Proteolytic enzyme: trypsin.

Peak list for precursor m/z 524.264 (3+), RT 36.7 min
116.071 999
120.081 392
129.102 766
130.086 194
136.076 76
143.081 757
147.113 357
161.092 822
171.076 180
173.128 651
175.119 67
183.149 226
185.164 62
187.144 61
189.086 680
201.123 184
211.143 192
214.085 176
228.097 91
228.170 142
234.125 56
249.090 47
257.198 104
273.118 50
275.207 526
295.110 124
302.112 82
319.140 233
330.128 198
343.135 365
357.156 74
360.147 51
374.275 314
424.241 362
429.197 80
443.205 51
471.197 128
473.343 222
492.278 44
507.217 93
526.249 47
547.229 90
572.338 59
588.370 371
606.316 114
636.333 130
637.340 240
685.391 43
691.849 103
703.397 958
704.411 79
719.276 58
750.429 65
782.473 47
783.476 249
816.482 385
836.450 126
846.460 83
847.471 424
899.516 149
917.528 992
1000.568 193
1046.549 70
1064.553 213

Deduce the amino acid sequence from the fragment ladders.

The 3+ precursor ion, m/z 524.264, has neutral mass 1569.770 Da.

y series from the C-terminal end, starting value H2O + H+ (19.018):
y1 147.113: +128.095 = K
y2 275.207: +128.094 = K
y3 374.275: +99.068 = V
y4 473.343: +99.068 = V
y5 588.370: +115.027 = D
y6 703.397: +115.027 = D
y7 816.482: +113.085 = L/I
y8 917.528: +101.046 = T
y9 1064.553: +147.025 = M(+15.99)
From the last y ion to the intact peptide (MH+): 506.22 = an unassigned stretch

The b-ion series, read from the N-terminus, with a start of 1.007 (one proton):
b2 189.086: +188.079 = a gap that may be G + M, or S + T (this step gives no order)
b4 360.147: +171.061 = a gap that may be G + N (this step gives no order)
b5 507.217: +147.070 = F

Sequence with mass gaps: [gap 188.079][gap 171.061]FM[Oxidation]TLDDVVKK. L = Leu or Ile.

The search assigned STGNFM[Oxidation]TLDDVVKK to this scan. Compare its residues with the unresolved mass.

188.079: ST, 188.080 by calculation
171.061: GN, 171.064 by calculation
The whole peptide comes to 1569.771 Da, against 1569.770 measured.

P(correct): 99%
Peaks accounted for: 120.081 F immonium, 129.102 y1-H2O, 130.086 y1-NH3, 147.113 y1, 161.092 a2, 171.076 b2-H2O, 189.086 b2, 228.097 b3-H2O, 228.170 VK internal, 249.090 M[Oxidation]T internal, 257.198 y2-H2O, 273.118 TGN internal, 275.207 y2, 295.110 FM[Oxidation] internal, 319.140 GNF internal, 330.128 DDV internal, 360.147 b4, 374.275 y3, 429.197 DDVV internal, 473.343 y4, 507.217 b5, 588.370 y5, 606.316 y10(2+), 685.391 y6-H2O, 691.849 y12(2+), 703.397 y6, 816.482 y7, 899.516 y8-H2O, 917.528 y8, 1000.568 y9-CH4SO, 1046.549 y9-H2O, 1064.553 y9